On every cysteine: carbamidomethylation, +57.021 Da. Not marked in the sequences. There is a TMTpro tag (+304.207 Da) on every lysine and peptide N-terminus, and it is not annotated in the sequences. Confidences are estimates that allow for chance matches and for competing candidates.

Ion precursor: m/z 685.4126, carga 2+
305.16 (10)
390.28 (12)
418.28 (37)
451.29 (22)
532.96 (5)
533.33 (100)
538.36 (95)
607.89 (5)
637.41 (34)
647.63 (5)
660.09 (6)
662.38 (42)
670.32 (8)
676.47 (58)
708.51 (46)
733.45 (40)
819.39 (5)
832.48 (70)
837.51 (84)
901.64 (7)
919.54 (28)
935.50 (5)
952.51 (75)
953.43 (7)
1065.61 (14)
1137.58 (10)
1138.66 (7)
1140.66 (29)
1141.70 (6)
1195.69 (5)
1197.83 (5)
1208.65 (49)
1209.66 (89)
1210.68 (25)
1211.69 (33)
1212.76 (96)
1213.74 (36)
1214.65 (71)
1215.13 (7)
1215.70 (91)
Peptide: IDEAVSK (prob. 0.99)
Chemical formula: C48[13C]14H106N10[15N]4O19
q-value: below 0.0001
Species: Streptomyces formicae
Measured neutral mass: 1368.811 Da
Peak labels: y1 = 451.29; y2 = 538.36; y3 = 637.41; y4 = 708.51; y5 = 837.51; y6 = 952.51; b1 = 418.28; b2 = 533.33; b3 = 662.38; b4 = 733.45; b5 = 832.48; b6 = 919.54; y5-H2O = 819.39; y6-NH3 = 935.50; b6-H2O = 901.64; a1 = 390.28; parent-H2O 2+ = 676.47; y6 iso1 = 953.43

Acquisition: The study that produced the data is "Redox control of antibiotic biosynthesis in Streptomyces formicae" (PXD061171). The analysed material came from Streptomyces formicae. Experimental condition: material: whole-cell biomass; medium: SFM agar; time: 5 days growth. Digested with trypsin. Instrument and fragmentation method: Orbitrap Eclipse, CID. Fragment masses are of low resolution, good to about 0.5 m/z.